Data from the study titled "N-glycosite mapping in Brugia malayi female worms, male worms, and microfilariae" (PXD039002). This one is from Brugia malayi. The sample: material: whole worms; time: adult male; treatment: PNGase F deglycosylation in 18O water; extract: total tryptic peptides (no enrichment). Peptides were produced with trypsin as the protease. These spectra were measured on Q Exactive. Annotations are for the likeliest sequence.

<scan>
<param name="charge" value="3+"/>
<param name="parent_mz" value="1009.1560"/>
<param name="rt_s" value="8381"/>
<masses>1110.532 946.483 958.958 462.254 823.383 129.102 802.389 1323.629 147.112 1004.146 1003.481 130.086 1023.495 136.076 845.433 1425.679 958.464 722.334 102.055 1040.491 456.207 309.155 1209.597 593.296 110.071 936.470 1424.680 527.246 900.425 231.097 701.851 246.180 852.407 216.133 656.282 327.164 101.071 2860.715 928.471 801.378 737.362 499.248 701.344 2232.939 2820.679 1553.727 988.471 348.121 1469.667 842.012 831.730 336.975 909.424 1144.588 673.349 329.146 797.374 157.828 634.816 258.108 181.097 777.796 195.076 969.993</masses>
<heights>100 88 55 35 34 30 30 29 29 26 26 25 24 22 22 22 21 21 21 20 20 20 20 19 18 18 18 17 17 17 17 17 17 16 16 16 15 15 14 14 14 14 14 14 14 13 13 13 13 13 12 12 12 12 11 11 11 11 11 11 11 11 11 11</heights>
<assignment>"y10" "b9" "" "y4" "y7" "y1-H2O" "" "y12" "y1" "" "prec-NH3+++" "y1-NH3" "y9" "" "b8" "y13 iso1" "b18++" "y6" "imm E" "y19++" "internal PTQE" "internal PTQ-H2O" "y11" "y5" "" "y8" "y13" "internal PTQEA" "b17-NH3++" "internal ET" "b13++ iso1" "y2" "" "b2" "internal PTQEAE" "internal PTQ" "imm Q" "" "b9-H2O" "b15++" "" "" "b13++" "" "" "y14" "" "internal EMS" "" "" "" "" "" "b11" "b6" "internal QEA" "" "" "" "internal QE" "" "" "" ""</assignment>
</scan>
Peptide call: KSIQSETATPTQEAETNVSSITEMSEVK [0.99]
PTMs: none; Elemental formula: C124H209N33O52S; Calculated monoisotopic mass: 3024.4445 Da; Error: +0.6 ppm; Explained intensity: 70%; Backbone bonds with an ion: 19 of 27; Measured neutral mass: 3024.446 Da; Residues the ladder does not order: K1-S2, I3-E6, T7-A8, P10-T11, Q12-E13, S25-E26